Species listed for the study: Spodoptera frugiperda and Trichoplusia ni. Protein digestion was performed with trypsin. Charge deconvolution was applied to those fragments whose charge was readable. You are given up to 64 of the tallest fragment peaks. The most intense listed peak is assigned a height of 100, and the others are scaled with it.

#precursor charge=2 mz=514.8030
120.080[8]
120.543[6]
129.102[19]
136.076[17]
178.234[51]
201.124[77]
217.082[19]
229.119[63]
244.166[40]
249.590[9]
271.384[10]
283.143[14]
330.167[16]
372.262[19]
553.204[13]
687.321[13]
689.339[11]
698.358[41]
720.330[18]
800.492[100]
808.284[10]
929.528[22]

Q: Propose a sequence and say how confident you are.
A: VESEIVKPK (0.95)

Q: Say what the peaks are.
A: {"129.10": "y1-H2O", "201.12": "a2", "217.08": "internal-ES", "229.12": "b2", "244.17": "y2", "330.17": "internal-SEI", "372.26": "y3", "800.49": "y7", "929.53": "y8"}

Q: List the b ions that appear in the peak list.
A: b2.